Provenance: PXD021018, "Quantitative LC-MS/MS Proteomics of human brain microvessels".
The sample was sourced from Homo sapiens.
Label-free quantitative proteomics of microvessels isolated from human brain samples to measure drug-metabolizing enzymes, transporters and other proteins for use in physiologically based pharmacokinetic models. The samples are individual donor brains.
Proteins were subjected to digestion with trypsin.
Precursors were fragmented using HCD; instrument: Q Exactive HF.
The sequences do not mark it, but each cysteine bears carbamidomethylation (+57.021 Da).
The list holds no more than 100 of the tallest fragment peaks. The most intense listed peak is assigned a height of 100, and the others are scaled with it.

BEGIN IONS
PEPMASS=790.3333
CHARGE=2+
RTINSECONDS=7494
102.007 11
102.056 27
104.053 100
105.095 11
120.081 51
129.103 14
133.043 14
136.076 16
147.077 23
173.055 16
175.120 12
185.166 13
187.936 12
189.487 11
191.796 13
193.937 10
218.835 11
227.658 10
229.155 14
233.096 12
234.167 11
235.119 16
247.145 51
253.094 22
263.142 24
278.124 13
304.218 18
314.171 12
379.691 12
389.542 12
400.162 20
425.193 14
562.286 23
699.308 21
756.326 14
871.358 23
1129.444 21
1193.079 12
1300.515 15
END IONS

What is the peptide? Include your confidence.
DHFGLEGDEESTML
Confidence in the match: 99%
Also possible: none

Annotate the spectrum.
104.053  imm(M)
120.081  imm(F)
102.056  imm(E)
263.142  y2
871.358  b8
253.094  b2
699.308  b6
1129.444  b10
400.162  b3
756.326  b7

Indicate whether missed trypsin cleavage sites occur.
Zero missed sites.

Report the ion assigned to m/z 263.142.
Peak at m/z 263.142, assigned y2: the last 2 residues (ML), charge 1+.

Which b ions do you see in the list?
b2, b3, b6, b7, b8 and b10.